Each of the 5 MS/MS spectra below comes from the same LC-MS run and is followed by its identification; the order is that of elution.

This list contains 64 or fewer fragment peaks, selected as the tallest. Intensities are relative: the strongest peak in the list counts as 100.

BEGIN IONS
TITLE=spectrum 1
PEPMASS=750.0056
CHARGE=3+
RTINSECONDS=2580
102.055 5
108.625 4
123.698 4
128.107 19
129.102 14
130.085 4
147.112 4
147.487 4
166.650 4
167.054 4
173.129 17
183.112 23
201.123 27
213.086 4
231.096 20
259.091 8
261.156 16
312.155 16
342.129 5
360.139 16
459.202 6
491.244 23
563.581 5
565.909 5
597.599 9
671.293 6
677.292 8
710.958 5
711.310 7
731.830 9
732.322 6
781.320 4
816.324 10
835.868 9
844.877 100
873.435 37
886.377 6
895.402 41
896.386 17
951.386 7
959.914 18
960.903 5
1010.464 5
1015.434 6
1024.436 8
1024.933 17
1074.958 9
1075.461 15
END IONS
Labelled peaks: 102.055 is imm E; 129.102 is y1-18; 130.085 is y1-17; 147.112 is y1; 173.129 is a2; 183.112 is b2-18; 201.123 is b2; 213.086 is internal TE-18; 231.096 is internal TE; 259.091 is internal EE; 261.156 is y2; 312.155 is b3-18; 342.129 is internal TEE-18; 360.139 is internal TEE; 459.202 is b4; 491.244 is y4; 731.830 is y13^2; 835.868 is y15-18^2; 844.877 is y15^2; 873.435 is y8; 895.402 is y16^2; 959.914 is y17^2; 1015.434 is y18-18^2; 1024.436 is y18^2; 1024.933 is y18^2 isotope; 1074.958 is y19^2; 1075.461 is y19^2 isotope
Proposed peptides:
1) VTEETPEGEEHHPVADTENK [confident, 99%]
Molecular formula: C93H142N26O39 | Protein match: SERPINE1 mRNA-binding protein 1 (SERBP1, Q8NC51) | Location: 254-273 | Species: Homo sapiens

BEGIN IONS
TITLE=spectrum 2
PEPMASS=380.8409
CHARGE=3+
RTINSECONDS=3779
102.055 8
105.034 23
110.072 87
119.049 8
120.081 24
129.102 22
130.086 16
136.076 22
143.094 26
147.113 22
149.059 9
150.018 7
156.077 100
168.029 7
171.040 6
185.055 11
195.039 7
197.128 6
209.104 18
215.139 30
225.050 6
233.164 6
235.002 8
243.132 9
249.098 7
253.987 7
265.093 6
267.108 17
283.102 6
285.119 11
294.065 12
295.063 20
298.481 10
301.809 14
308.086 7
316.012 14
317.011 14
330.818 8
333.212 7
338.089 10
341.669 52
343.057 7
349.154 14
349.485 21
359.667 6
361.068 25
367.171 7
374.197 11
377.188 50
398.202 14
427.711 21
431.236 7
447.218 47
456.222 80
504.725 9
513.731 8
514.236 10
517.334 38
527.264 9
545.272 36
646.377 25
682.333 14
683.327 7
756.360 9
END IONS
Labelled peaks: 102.055 is imm E; 110.072 is imm H; 120.081 is imm F; 156.077 is y1; 209.104 is internal AH; 215.139 is internal LE-28; 243.132 is internal LE; 267.108 is y2-18; 285.119 is y2; 341.669 is y5^2; 367.171 is internal GTAH; 377.188 is y6^2; 398.202 is y3; 427.711 is y7^2; 447.218 is y8-18^2; 456.222 is y8^2; 504.725 is y9-18^2; 513.731 is y9^2; 514.236 is y9^2 isotope; 527.264 is y4-18; 545.272 is y4; 682.333 is y5
Proposed peptides:
1) NN[+0.9840]GTAHFLEH [probable, 95%]
Molecular formula: C49H69N15O17 | Protein match: Mitochondrial-processing peptidase subunit beta (PMPCB, O75439) | Location: 96-105 | Species: Homo sapiens

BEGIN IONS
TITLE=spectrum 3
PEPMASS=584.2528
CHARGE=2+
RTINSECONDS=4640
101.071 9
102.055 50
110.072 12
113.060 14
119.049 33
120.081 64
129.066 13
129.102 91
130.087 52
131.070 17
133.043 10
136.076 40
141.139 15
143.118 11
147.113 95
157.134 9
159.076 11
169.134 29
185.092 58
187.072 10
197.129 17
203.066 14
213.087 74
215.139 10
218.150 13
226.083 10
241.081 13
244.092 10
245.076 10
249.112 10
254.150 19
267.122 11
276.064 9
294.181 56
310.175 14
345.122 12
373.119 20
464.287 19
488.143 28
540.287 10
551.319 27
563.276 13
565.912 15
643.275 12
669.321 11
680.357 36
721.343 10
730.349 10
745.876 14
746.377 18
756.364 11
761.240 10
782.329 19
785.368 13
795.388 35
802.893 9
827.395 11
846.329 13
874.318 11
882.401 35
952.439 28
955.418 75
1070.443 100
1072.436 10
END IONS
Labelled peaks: 102.055 is imm E; 120.081 is imm F; 129.102 is y1-18; 130.087 is y1-17; 133.043 is imm C(cam); 147.113 is y1; 185.092 is a2; 213.087 is b2; 245.076 is internal DE; 276.064 is internal DC[+57.0215]; 294.181 is y2; 345.122 is a3; 373.119 is b3; 464.287 is y4; 488.143 is b4; 551.319 is y5; 680.357 is y6; 761.240 is b7; 795.388 is y7; 846.329 is a8; 874.318 is b8; 955.418 is y8; 1070.443 is y9
Proposed peptides:
1) PDC[+57.0215]DESGLFK [confident, 99%]
Molecular formula: C49H74N12O19S | Protein match: Epithelial cell adhesion molecule (EPCAM, P16422) | Location: 97-106 | Species: Homo sapiens

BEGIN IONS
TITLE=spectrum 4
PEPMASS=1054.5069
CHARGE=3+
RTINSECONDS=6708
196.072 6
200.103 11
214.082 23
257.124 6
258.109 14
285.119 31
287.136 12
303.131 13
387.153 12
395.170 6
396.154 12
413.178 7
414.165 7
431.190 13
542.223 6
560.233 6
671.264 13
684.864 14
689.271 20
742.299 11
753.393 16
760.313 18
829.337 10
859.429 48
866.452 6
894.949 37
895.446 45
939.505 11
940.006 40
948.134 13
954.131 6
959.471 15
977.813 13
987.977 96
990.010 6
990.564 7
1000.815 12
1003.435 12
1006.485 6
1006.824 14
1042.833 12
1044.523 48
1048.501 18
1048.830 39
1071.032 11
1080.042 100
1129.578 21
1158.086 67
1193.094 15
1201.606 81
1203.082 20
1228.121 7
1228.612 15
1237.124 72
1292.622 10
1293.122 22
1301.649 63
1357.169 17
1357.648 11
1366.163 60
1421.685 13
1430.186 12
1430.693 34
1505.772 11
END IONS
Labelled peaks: 200.103 is internal AQ; 214.082 is b3-18; 258.109 is internal QE; 285.119 is b4-18; 287.136 is internal SAQ; 303.131 is b4; 387.153 is internal QEE; 413.178 is b5-18; 414.165 is b5-17; 431.190 is b5; 542.223 is b6-18; 560.233 is b6; 671.264 is b7-18; 684.864 is y12^2; 689.271 is b7; 742.299 is b8-18; 753.393 is y13^2; 760.313 is b8; 829.337 is b9-18; 859.429 is y15^2; 894.949 is y16^2; 895.446 is y16^2 isotope; 959.471 is y17^2; 987.977 is y18^2; 1003.435 is b11; 1006.485 is y29^3; 1006.824 is y29^3 isotope; 1044.523 is y19^2; 1048.501 is prec-18^3; 1048.830 is prec-17^3; 1071.032 is y20-18^2; 1080.042 is y20^2; 1129.578 is y21^2; 1158.086 is y22^2; 1193.094 is y23-17^2; 1201.606 is y23^2; 1228.121 is y24-18^2; 1228.612 is y24-17^2; 1237.124 is y24^2; 1293.122 is y25-17^2; 1301.649 is y25^2; 1357.169 is y26-18^2; 1357.648 is y26-17^2; 1366.163 is y26^2; 1421.685 is y27-17^2; 1430.186 is y27^2; 1430.693 is y27^2 isotope; 1505.772 is y13
Proposed peptides:
1) GSSAQEEASGVALGEAPDHSYESLRVTSAQK [confident, 99%]
Molecular formula: C131H209N39O52 | Protein match: Delta(3,5)-Delta(2,4)-dienoyl-CoA isomerase, mitochondrial (ECH1, Q13011) | Location: 35-65 | Species: Homo sapiens

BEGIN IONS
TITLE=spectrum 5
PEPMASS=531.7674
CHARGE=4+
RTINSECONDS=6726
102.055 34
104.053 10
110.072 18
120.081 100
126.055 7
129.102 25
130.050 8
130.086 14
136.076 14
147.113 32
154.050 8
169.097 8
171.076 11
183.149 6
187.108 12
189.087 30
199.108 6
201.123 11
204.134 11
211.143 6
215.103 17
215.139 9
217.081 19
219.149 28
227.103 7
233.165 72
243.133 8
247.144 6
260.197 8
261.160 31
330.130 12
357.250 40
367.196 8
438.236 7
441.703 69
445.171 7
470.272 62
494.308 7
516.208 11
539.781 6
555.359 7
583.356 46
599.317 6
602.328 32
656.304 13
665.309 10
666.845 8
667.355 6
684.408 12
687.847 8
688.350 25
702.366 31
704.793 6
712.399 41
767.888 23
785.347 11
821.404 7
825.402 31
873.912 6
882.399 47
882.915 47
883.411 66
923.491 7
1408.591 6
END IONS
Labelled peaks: 102.055 is imm E; 104.053 is imm M; 110.072 is imm H; 120.081 is imm F; 129.102 is y1-18; 130.086 is y1-17; 147.113 is y1; 233.165 is a2; 260.197 is y2; 261.160 is b2; 330.130 is internal VDD; 357.250 is y3; 494.308 is y4; 602.328 is y10^2; 666.845 is y11^2; 702.366 is y12^2; 767.888 is y13^2; 825.402 is y14^2; 873.912 is y15-18^2; 882.915 is y15^2; 883.411 is y15^2 isotope
Proposed peptides:
1) LFVDDMAEPRETPEHPLK [confident, 99%]
Molecular formula: C94H146N24O30S | Protein match: Cell cycle and apoptosis regulator protein 2 (CCAR2, Q8N163) | Location: 327-344 | Species: Homo sapiens

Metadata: Species sampled: Homo sapiens. The sample: material: colorectal tissue, microdissected cells (FFPE); clinical group: adenoma. Tandem mass spectra were obtained by HCD.